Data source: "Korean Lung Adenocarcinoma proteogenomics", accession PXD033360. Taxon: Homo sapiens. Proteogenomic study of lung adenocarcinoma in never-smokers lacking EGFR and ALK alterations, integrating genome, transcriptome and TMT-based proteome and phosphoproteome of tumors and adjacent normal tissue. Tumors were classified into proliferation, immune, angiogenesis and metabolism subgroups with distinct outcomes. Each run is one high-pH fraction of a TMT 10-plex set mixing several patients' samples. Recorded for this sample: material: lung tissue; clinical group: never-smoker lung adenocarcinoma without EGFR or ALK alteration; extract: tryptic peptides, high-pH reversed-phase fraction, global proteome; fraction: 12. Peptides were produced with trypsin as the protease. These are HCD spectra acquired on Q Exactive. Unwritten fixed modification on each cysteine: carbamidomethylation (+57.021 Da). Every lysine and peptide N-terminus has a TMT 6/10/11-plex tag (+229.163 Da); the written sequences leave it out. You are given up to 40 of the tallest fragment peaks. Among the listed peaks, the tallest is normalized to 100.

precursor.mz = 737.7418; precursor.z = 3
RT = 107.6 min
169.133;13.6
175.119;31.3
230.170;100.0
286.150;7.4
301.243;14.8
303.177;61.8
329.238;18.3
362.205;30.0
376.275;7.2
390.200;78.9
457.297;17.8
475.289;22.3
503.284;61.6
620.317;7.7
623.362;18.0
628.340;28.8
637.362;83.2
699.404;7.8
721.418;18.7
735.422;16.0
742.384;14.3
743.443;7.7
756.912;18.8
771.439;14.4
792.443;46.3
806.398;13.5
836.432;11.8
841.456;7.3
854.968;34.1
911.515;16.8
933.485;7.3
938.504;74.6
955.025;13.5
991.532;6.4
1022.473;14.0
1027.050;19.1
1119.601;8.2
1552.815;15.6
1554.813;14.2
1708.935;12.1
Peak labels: y1 +R at 175.119, y2 +Q at 303.177, y5 +PVE at 628.340, y6 +N at 742.384, y7 +V at 841.456, y8 +P at 938.504, y11(2+) +CGK at 756.912, y13 +PV at 1708.935, y13(2+) at 854.968, y14(2+) +L at 911.515, b1 +C at 390.200, b2 +L at 503.284, b4 +PV at 699.404, b7(2+) +CGK at 637.362, b9(2+) +PV at 735.422, b10(2+) +N at 792.443, b13(2+) +PVE at 955.025, y2-NH3 at 286.150, a1 at 362.205, a2 at 475.289, int. PVCGK at 771.439, intact tag at 230.170
Proposed peptide: CLPVCGKPVNPVEQR - secure
Molecular formula: C90[13C]8H165N25[15N]2O26S2 | Calculated mass: 2210.2070 Da | Mass error: -1.5 ppm | Measured neutral mass: 2210.204 Da